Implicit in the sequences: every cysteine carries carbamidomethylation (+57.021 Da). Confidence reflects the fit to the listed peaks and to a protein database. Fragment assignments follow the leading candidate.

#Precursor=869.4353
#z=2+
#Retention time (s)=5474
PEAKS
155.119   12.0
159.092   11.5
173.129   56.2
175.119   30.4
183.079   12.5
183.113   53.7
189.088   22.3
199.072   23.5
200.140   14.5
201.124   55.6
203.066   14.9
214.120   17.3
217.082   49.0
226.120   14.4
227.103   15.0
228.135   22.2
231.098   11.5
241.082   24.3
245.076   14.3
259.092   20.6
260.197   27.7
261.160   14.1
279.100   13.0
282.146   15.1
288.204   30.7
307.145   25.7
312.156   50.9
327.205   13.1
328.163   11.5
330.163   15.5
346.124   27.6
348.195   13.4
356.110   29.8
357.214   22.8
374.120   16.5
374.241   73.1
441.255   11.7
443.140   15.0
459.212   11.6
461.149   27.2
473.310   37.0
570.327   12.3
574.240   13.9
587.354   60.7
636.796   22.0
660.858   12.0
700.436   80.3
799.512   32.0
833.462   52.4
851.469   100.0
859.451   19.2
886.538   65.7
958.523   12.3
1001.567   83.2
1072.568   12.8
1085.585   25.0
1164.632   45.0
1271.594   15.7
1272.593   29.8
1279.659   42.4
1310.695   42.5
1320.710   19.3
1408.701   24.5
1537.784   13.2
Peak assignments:
1001.567: y9
700.436: y6
374.241: y3
886.538: y8
587.354: y5
173.129: a2
201.124: b2
183.113: b2-H2O
312.156: b3-H2O
217.082: internal SE
1164.632: y10
1279.659: y11
473.310: y4
799.512: y7
356.110: internal EED-H2O
260.197: y2
346.124: internal SEE
1408.701: y12
241.082: internal EE-H2O
199.072: internal SE-H2O
357.214: y3-NH3
189.088: internal SE-CO
228.135: internal LN
259.092: internal EE
214.120: internal NV
374.120: internal EED
203.066: internal DS
200.140: internal LN-CO
245.076: internal ED
574.240: b5
327.205: internal VLN
279.100: internal DY
570.327: y5-NH3
459.212: b4
231.098: internal EE-CO
328.163: internal NVN
Top candidate: LSEEDYDSVLNVNLK 0.99
PTMs: none; Mass error: +5.3 ppm; Bond coverage: 12 of 14; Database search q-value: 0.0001; Measured neutral mass: 1736.856 Da; Residues whose order the peaks leave open: L1-S2, L14-K15

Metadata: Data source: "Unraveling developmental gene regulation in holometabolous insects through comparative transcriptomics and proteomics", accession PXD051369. Derived from Bombyx mori. Conditions of this sample: material: whole animal; time: pupa, day 3 post-pupation; stage: pupa. Proteins were proteolysed with trypsin. Acquired on Orbitrap Exploris 480 with HCD.